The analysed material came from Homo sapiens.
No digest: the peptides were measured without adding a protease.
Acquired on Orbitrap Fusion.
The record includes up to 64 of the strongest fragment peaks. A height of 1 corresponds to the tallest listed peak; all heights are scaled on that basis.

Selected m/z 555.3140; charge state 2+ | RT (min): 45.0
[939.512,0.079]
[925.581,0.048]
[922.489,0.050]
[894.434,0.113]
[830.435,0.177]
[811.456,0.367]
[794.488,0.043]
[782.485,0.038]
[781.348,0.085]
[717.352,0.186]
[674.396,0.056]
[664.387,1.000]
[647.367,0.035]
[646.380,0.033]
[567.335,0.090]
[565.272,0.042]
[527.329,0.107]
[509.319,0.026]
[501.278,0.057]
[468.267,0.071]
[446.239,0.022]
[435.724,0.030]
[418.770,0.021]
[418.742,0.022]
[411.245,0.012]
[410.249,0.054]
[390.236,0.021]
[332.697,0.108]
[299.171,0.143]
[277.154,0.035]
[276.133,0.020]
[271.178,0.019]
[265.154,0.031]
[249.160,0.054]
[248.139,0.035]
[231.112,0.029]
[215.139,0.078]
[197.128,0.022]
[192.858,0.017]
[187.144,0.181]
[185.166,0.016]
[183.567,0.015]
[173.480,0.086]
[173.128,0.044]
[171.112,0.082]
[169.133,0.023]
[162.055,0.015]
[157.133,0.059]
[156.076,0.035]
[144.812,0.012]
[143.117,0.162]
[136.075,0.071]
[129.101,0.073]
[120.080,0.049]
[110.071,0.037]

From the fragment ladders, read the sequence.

In neutral form, the 2+ precursor at m/z 555.3140 has a mass of 1108.613 Da.

y ladder, read from the C-terminal end, beginning with water plus a proton (19.018):
y1 156.076: +137.058 = H
y3 411.245: +255.169 = tentatively R + V, order unknown
y4 468.267: +57.022 = G
y5 567.335: +99.068 = V
y6 664.387: +97.052 = P
y7 811.456: +147.069 = F
y8 939.512: +128.056 = Q
Step from the last y ion to MH+: 170.11 = tentatively A + V, or G + L/I, order unknown

With a proton (1.007) as the starting point, the b ladder from the N-terminus reads:
b2 171.112: +170.105 = tentatively A + V, or G + L/I, order unknown
b3 299.171: +128.059 = Q
b4 446.239: +147.068 = F

From these steps alone: {170.105}QFPVG{255.169}H.

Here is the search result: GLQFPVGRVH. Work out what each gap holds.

Gap 170.105 -> GL (170.106)
Gap 255.169 -> RV (255.170)
Its calculated mass is 1108.614 Da, and the precursor gives 1108.613.

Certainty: confident, 99%
Explained peaks:
y(1) +H	156.076
y(3) +RV	411.245
y(4) +G	468.267
y(5) +V	567.335
y(6) +P	664.387
y(6)++	332.697
y(7) +F	811.456
y(8) +Q	939.512
b(2) +GL	171.112
b(3) +Q	299.171
b(4) +F	446.239
y(6)-NH3	647.367
y(8)-NH3	922.489
a(2)	143.117
a(3)	271.178
internal PV-CO	169.133
internal PV	197.128
internal QF-CO	248.139
internal QF	276.133
internal PVGR	410.249
internal PVGRV	509.319
immonium H	110.071
immonium F	120.080